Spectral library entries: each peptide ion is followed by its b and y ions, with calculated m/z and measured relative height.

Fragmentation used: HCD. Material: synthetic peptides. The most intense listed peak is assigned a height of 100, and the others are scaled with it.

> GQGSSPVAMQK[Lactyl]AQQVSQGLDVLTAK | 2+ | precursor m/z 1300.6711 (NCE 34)
[147.113,39] (y1)
[186.087,27] (b2)
[218.150,33] (y2)
[243.109,17] (b3)
[319.198,100] (y3)
[432.282,69] (y4)
[531.350,59] (y5)
[613.294,15] (b7)
[646.377,44] (y6)
[684.331,20] (b8)
[759.461,17] (y7)
[816.483,62] (y8)
[944.541,20] (y9)
[1031.573,88] (y10)
[1130.642,45] (y11)
[1214.583,8] (b12)
[1258.700,22] (y12)
[1386.759,19] (y13)
[1457.796,43] (y14)
[1657.912,23] (y15)

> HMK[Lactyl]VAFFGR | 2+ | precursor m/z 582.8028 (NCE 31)
[175.119,100] (y1)
[232.140,4] (y2)
[269.107,50] (b2)
[379.209,3] (y3)
[469.223,7] (b3)
[514.273,6] (y8(2+))
[526.277,3] (y4)
[568.291,6] (b4)
[597.314,10] (y5)
[639.328,7] (b5)
[696.383,25] (y6)
[786.397,1] (b6)
[896.499,53] (y7)
[1027.539,39] (y8)

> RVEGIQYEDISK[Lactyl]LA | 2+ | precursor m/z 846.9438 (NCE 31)
[203.139,9] (y2)
[256.177,1] (b2)
[385.219,3] (b3)
[403.255,1] (y3)
[423.727,1] (b7(2+))
[424.224,1] (y7(2+))
[442.241,1] (b4)
[488.248,3] (b8(2+))
[490.287,1] (y4)
[545.762,3] (b9(2+))
[555.325,4] (b5)
[626.327,1] (y10(2+))
[683.383,8] (b6)
[745.878,2] (b12(2+))
[846.447,100] (b7)
[847.441,62] (y7)
[975.489,4] (b8)
[1090.516,18] (b9)
[1203.600,5] (b10)
[1290.632,14] (b11)
[1308.668,5] (y11)
[1490.749,7] (b12)

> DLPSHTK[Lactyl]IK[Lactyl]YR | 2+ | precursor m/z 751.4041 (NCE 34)
[175.119,30] (y1)
[229.118,10] (b2)
[326.171,3] (b3)
[338.182,12] (y2)
[413.203,1] (b4)
[476.777,1] (y6(2+))
[538.298,22] (y3)
[545.306,50] (y7(2+))
[550.262,2] (b5)
[588.822,21] (y8(2+))
[637.349,100] (y9(2+))
[651.310,2] (b6)
[651.382,25] (y4)
[693.891,16] (y10(2+))
[851.499,42] (y5)
[952.546,89] (y6)
[964.510,5] (b8)
[1089.605,28] (y7)
[1164.626,2] (b9)
[1176.637,40] (y8)
[1273.690,42] (y9)

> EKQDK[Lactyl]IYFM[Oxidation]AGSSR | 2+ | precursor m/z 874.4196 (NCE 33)
[175.119,37] (y1)
[258.145,34] (b2)
[386.203,31] (b3)
[406.204,15] (y4)
[477.242,30] (y5)
[501.230,21] (b4)
[624.277,20] (y6)
[771.345,47] (y7)
[934.409,100] (y8)
[1047.493,49] (y9)
[1247.609,33] (y10)
[1362.636,31] (y11)

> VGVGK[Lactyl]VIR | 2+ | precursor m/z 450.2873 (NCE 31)
[157.097,35] (b2)
[175.119,29] (y1)
[256.166,5] (b3)
[288.203,25] (y2)
[294.197,2] (y4(2+))
[313.187,1] (b4)
[322.708,4] (y5(2+))
[363.231,1] (b7(2+))
[372.242,15] (y6(2+))
[387.271,16] (y3)
[400.753,3] (y7(2+))
[513.303,2] (b5)
[587.388,12] (y4)
[612.372,1] (b6)
[644.409,100] (y5)
[743.477,28] (y6)
[800.499,84] (y7)

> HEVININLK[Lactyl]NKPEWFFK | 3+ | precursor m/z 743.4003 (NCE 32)
[147.113,100] (y1)
[240.134,87] (b4(2+))
[267.109,99] (b2)
[294.181,65] (y2)
[297.156,4] (b5(2+))
[353.698,4] (b6(2+))
[366.177,36] (b3)
[410.719,2] (b7(2+))
[441.250,16] (y3)
[467.261,5] (b8(2+))
[479.261,32] (b4)
[593.304,56] (b5)
[627.329,12] (y4)
[706.388,50] (b6)
[756.372,4] (y5)
[761.906,6] (y11(2+))
[801.436,13] (b13(2+))
[820.431,27] (b7)
[853.424,72] (y6)
[875.470,4] (y13(2+))
[932.012,4] (y14(2+))
[933.515,27] (b8)
[1041.544,10] (b16(2+))
[1095.562,45] (y8)
[1133.631,4] (b9)
[1295.678,8] (y9)
[1408.762,7] (y10)
[1522.805,2] (y11)